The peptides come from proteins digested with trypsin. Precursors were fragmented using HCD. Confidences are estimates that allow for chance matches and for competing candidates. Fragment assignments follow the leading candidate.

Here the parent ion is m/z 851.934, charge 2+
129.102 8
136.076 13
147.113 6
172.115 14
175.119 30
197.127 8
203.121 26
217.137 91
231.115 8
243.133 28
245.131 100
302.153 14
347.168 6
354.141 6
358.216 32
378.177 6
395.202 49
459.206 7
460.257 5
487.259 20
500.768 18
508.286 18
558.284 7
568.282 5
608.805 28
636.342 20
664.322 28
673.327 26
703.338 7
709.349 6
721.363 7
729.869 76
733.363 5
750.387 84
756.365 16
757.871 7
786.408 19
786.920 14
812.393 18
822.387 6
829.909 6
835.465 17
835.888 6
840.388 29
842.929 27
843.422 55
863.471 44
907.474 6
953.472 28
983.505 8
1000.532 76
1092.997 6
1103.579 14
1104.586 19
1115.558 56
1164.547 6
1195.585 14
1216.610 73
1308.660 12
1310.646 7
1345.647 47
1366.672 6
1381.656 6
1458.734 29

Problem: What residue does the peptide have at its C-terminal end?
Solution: Arginine [R].

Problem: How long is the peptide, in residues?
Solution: The peptide is 14 residues long.

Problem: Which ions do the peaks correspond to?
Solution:
mz,ion
175.119,y1 +R
395.202,y3 +GY
508.286,y4 +I
636.342,y5 +Q
750.387,y6 +N
863.471,y7 +I
1000.532,y8 +H
500.768,y8^2
1115.558,y9 +D
558.284,y9^2
1216.610,y10 +T
608.805,y10^2
1345.647,y11 +E
673.327,y11^2
1458.734,y12 +L
729.869,y12^2
786.408,y13^2 +L
245.131,b2 +ML
358.216,b3 +L
487.259,b4 +E
703.338,b6 +TD
840.388,b7 +H
953.472,b8 +I
1195.585,b10 +NQ
1308.660,b11 +I
378.177,y3-NH3
733.363,y6-NH3
983.505,y8-NH3
664.322,y11-H2O^2
721.363,y12-NH3^2
822.387,b7-H2O
756.365,b13-NH3^2
217.137,a2
812.393,a7
842.929,prec-H2O^2
843.422,prec-NH3^2
243.133,internal LE
354.141,internal TDH
459.206,internal LETD
136.076,immonium Y

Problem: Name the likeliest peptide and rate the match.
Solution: MLLETDHINQIGYR (0.99)

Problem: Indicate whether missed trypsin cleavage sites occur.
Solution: None were missed.

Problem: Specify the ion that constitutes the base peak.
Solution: Identity of m/z 245.131: b2 - the first 2 residues (ML), charge 1+.

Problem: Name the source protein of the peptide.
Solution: Mediator of RNA polymerase II transcription subunit 23 (MED23, Q9ULK4), residues 796 to 809.

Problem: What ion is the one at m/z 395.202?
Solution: The peak at m/z 395.202 is assigned to y3, which represents the last 3 residues (GYR), charge 1+.